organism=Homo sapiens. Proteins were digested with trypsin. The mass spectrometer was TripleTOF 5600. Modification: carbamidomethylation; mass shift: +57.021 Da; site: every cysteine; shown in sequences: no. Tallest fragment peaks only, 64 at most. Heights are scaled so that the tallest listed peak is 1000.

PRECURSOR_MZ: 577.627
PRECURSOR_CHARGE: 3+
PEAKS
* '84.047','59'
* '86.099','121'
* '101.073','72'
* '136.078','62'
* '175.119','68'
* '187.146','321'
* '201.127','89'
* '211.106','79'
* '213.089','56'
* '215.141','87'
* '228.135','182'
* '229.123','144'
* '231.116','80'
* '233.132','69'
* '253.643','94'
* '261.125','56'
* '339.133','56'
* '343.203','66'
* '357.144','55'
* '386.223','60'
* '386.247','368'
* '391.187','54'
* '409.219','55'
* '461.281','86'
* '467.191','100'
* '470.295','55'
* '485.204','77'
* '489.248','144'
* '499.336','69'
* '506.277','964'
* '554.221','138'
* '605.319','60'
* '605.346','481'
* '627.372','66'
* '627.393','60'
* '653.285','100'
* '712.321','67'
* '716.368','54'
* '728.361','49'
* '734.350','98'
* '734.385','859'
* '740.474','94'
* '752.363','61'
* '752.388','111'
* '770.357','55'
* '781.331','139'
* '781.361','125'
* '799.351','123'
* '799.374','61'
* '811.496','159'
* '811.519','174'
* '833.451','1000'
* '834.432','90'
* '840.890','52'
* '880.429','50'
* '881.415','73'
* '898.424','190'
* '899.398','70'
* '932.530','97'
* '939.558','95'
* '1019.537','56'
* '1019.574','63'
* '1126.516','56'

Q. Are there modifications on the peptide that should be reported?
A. No.

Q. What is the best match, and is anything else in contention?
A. INPDGSQSVVEVPYAR
Estimated confidence: very strong

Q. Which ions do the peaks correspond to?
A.
y7 833.451
y4 506.277
y6 734.385
y5 605.346
b9 898.424
b2 228.135
y4-NH3 489.248
b8-H2O 781.361
b8 799.351
imm L/I 86.099
y14^2 752.388
y8 932.530
y4^2 253.643
b2-NH3 211.106
b9-NH3 881.415
imm Q 101.073
y1 175.119
b7 712.321
imm Y 136.078
y9 1019.537
int. PD 213.089
b11 1126.516
int. PY 261.125
y3 409.219
y6-H2O 716.368
b9-H2O 880.429